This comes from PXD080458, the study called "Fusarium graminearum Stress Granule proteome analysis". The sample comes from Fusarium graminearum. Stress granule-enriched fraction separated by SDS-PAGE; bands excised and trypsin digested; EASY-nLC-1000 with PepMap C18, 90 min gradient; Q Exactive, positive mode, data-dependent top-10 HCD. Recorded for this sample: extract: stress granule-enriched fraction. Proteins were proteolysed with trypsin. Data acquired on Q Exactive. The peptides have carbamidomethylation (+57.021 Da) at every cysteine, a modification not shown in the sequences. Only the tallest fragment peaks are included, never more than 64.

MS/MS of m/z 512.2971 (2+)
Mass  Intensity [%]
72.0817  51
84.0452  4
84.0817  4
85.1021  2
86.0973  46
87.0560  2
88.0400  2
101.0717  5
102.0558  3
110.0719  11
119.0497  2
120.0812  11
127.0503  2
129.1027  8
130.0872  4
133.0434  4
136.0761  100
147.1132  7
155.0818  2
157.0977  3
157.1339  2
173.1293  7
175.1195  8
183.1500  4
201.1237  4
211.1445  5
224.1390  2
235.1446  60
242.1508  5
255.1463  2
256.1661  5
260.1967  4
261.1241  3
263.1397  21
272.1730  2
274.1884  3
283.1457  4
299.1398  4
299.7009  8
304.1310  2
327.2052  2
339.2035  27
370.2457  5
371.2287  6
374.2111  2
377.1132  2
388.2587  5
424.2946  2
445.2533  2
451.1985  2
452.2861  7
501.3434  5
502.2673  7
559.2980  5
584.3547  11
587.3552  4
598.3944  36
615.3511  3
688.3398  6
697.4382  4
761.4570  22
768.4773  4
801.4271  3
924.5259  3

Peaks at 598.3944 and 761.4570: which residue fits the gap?
The observed gap, 163.0626, agrees with the residue mass of tyrosine (Y), 163.0633.

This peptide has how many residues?
Residues: 8.

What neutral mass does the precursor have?
1022.580 Da, obtained as 2 × (m/z − 1.00728).

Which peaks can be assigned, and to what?
147.1132  y1+ +K
260.1967  y2+ +I
388.2587  y3+ +Q
501.3434  y4+ +L
598.3944  y5+ +P
299.7009  y5++
761.4570  y6+ +Y
924.5259  y7+ +Y
263.1397  b2+ +VY
129.1027  y1-H2O+
130.0872  y1-NH3+
370.2457  y3-H2O+
371.2287  y3-NH3+
235.1446  a2+
183.1500  int. PL-CO
211.1445  int. PL
242.1508  int. LQ
261.1241  int. YP
339.2035  int. PLQ
374.2111  int. YPL
452.2861  int. PLQI
502.2673  int. YPLQ
72.0817  imm(V)
84.0452  imm(Q-NH3)
84.0817  imm(K-NH3)
86.0973  imm(L/I)
101.0717  imm(Q)
136.0761  imm(Y)

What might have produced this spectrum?
VYYPLQIK, probability 0.99

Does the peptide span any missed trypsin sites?
None.

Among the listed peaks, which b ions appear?
b2.